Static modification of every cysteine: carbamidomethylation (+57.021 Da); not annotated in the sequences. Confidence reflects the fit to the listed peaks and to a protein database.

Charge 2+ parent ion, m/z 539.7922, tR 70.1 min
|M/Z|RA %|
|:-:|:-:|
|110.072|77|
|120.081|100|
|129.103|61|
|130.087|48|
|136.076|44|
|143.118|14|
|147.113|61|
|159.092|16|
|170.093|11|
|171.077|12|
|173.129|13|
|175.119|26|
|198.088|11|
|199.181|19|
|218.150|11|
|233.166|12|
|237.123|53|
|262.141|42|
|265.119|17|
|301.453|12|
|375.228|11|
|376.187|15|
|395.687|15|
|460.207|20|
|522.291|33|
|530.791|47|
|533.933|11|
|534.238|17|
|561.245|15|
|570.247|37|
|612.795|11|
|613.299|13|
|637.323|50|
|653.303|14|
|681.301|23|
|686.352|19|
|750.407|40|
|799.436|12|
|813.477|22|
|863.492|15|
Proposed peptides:
1. QSIIDFIDK - 99%
Modifications: none
Chemical formula: C49H79N11O16
Intensity explained: 51%
Bond coverage: 7 of 8
Source protein: Apolipoprotein B-100 (apoba, A0A8N7T7N7)
Protein positions: 2599-2607
Organism: Danio rerio
Precursor neutral mass: 1077.570 Da
Peak assignments:
mz,ion
120.081,immonium F
129.103,y1-H2O
130.087,y1-NH3
147.113,y1
198.088,b2-H2O
262.141,y2
375.228,y3
376.187,int. IDF
522.291,y4
530.791,precursor-H2O^2+
637.323,y5
686.352,b6-H2O
750.407,y6
799.436,b7-H2O
863.492,y7

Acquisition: The sample was prepared from Danio rerio. The digesting enzyme was trypsin. The fragmentation method was HCD, and the measurements were made on Q Exactive HF.